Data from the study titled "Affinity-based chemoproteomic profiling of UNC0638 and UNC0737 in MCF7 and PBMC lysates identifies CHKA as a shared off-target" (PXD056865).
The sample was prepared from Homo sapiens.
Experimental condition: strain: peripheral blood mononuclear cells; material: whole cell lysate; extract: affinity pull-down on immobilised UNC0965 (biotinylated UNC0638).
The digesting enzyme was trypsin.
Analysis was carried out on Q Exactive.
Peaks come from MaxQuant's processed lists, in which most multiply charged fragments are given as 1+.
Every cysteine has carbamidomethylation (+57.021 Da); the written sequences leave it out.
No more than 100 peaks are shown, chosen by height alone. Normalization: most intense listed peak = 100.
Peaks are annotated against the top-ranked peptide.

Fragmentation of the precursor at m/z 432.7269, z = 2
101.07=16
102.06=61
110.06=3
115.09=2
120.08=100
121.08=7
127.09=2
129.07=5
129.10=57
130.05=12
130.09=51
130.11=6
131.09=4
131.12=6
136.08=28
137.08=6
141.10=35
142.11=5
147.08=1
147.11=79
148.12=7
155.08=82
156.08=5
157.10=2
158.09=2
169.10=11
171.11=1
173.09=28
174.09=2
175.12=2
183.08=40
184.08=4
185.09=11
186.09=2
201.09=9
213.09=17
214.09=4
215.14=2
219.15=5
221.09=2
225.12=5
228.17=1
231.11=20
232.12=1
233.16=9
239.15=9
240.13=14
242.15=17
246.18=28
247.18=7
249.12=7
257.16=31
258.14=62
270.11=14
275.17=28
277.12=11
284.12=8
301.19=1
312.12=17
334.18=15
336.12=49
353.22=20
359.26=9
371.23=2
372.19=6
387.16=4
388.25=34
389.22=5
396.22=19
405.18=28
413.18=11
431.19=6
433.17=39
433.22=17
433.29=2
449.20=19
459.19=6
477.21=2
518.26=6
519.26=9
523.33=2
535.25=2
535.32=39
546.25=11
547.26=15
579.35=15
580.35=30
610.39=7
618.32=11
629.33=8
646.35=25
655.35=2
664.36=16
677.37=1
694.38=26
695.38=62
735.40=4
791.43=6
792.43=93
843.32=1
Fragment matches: 147.11 = y1 +K | 275.17 = y2 +Q | 388.25 = y3 +L | 535.32 = y4 +F | 664.36 = y5 +E | 735.40 = y6 +A | 201.09 = b2 +EA | 129.10 = y1-H2O | 130.09 = y1-NH3 | 257.16 = y2-H2O | 258.14 = y2-NH3 | 371.23 = y3-NH3 | 646.35 = y5-H2O | 183.08 = b2-H2O | 312.12 = b3-H2O | 459.19 = b4-H2O | 102.06 = a1 | 173.09 = a2 | 389.22 = internal FLQ | 518.26 = internal EFLQ | 101.07 = Imm-Q | 120.08 = Imm-F | 121.08 = Imm-F isotope | 130.11 = y1-H2O isotope | 131.09 = y1-NH3 isotope | 148.12 = y1 isotope | 174.09 = a2 isotope | 184.08 = b2-H2O isotope
Putative peptide: EAEFLQK
How sure: 0.99
Alternatives: -
Mods: none; Molecular formula: C39H61N9O13; Calculated mass: 863.4389 Da; Explained intensity: 44%; Cleavages seen: 6 of 6; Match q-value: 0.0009; Neutral mass: 863.439 Da